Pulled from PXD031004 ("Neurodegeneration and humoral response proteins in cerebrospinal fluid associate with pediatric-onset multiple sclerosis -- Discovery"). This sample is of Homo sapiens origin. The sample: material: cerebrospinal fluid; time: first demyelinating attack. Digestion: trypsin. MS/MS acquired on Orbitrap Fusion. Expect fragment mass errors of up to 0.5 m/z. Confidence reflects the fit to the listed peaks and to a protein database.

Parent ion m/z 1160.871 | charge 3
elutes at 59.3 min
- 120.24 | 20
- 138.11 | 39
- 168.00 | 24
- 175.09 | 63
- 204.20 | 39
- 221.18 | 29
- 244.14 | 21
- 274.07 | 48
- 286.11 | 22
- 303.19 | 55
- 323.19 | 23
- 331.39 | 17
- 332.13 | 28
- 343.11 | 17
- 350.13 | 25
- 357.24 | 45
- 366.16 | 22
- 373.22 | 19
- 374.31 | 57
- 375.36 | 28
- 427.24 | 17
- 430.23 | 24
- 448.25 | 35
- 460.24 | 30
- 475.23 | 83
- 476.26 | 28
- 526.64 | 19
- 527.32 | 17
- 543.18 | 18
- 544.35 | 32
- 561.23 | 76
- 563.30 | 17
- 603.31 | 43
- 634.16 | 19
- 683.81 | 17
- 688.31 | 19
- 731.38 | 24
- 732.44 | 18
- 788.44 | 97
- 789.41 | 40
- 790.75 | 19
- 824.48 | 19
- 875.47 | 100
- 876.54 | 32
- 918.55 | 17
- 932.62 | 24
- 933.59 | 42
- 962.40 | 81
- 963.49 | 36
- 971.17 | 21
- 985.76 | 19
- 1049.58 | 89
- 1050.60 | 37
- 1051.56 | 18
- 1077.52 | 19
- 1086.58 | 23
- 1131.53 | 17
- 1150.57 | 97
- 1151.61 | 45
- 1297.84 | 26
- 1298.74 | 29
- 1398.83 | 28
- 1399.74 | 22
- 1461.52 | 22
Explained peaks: 175.09 y1, 303.19 y2, 374.31 y3, 475.23 y4, 603.31 y5, 731.38 y6, 366.16 y6(2+), 788.44 y7, 875.47 y8, 962.40 y9, 1049.58 y10, 1150.57 y11, 1398.83 y13, 357.24 b4, 460.24 b5, 561.23 b6, 430.23 b10(2+), 985.76 b21(2+), 286.11 y2-17, 120.24 imm(F), 476.26 y4 isotope, 789.41 y7 isotope, 876.54 y8 isotope, 963.49 y9 isotope, 1050.60 y10 isotope, 1151.61 y11 isotope, 1399.74 y13 isotope
ID: ADIGCTPGSGKDYAGVFSDAGLTFTSSSGQQTAQR (prob. 0.98)
Explained intensity: 60%
Cleavages seen: 17 of 34
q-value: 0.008
Source protein: Complement C3 (C3, P01024)
Organism: Homo sapiens
Measured neutral mass: 3479.591 Da
Order not fixed by the main ion series: A1-G4, P7-G10, K11-G21, T23-F24